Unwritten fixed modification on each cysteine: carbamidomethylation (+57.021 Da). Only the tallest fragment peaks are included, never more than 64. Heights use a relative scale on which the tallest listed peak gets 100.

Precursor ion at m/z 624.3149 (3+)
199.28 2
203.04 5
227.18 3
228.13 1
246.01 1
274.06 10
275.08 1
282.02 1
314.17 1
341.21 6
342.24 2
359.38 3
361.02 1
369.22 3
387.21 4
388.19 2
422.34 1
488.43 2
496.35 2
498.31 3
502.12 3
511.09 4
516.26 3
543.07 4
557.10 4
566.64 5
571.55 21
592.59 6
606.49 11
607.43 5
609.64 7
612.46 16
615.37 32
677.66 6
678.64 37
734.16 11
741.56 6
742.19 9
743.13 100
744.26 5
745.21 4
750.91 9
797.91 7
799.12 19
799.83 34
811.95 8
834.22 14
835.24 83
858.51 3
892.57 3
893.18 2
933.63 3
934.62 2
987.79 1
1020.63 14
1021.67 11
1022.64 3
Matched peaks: 543.07 (y8²⁺) | 571.55 (y9²⁺) | 678.64 (y11²⁺) | 743.13 (y12²⁺) | 799.83 (y13²⁺) | 835.24 (y14²⁺) | 892.57 (y15²⁺) | 203.04 (b2) | 274.06 (b3) | 387.21 (b4) | 516.26 (b5) | 734.16 (y12-H2O²⁺) | 369.22 (b4-H2O) | 498.31 (b5-H2O)
Proposed sequence: SDALETLGFLNHYQMK[Label:2H(4)]
Estimated probability: 0.99
Also possible: none in contention
Molecular formula: C83H123[2H]4N21O26S | Monoisotopic mass: 1869.9233 Da | Error: -0.2 ppm | Share of listed intensity explained: 56% | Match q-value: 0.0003 | Source protein: Heterogeneous nuclear ribonucleoprotein L (HNRNPL, P14866) | Precursor neutral mass: 1869.923 Da | Order not fixed by the main ion series: T6-L7, F9-K16

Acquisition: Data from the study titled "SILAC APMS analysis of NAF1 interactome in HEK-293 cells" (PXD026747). The material is from Homo sapiens. Affinity purification of GFP-tagged H/ACA RNP proteins (NAF1, NHP2, GAR1) from inducible HEK293 cells with SILAC labelling against control cells without the tagged protein. The aim is to map the interactome and the assembly intermediates of box H/ACA RNPs. Conditions of this sample: strain: Flp-In T-REx 293; material: cells; time: 3 h induction. The peptides come from proteins digested with trypsin. MS instrument: LTQ Orbitrap Elite. Low-resolution MS/MS; allow 0.5 m/z on fragment masses.